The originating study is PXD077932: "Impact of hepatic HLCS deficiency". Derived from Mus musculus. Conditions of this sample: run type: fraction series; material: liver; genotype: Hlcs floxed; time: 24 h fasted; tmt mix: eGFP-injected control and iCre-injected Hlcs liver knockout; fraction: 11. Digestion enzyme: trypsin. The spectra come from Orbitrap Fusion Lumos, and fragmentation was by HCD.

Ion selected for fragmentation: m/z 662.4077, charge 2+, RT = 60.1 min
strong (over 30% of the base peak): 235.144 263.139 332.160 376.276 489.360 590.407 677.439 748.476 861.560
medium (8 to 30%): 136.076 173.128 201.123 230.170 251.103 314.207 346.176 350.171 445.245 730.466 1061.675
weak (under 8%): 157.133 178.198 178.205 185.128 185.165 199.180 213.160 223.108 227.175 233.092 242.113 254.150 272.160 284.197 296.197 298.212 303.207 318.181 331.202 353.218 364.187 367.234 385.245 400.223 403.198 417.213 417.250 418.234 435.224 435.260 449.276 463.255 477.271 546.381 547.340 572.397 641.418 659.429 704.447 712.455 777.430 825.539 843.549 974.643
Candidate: VYSILASTLK(tmt)
Posterior probability: 99%
Modified residues: a TMT 6/10/11-plex tag on K10
Molecular formula: C59[13C]4H107N12[15N]O17
Calculated monoisotopic mass: 1322.8012 Da
Precursor mass error: -0.3 ppm
Share of listed intensity explained: 91%
Bonds covered: 8 of 9
Species: Mus musculus
Measured neutral mass: 1322.801 Da
Annotation: {"y_5": 748.476, "y_4": 677.439, "y_1": 376.276, "y_6": 861.560, "b_3-H2O": 332.160, "y_2": 489.360, "a_2": 235.144, "y_3": 590.407, "b_2": 263.139, "imm Y": 136.076, "b_3": 350.171, "tag ion": 230.170, "internal YSI-H2O": 346.176, "internal SI-CO": 173.128, "y_8": 1061.675, "internal SIL": 314.207, "internal SI": 201.123, "b_4-H2O": 445.245, "internal YS": 251.103, "y_5-H2O": 730.466, "y_7": 974.643, "internal SIL-H2O": 296.197, "internal YSI": 364.187, "internal IL": 227.175, "internal YS-H2O": 233.092, "y_4-H2O": 659.429, "internal SILA": 385.245, "internal LA": 185.128, "y_6-H2O": 843.549, "internal IL-CO": 199.180, "internal LAS-H2O": 254.150, "y_3-H2O": 572.397, "a_4": 435.260, "internal YSIL": 477.271, "internal LA-CO": 157.133, "b_4": 463.255, "internal YS-CO": 223.108, "internal ILA": 298.212, "internal LAS": 272.160}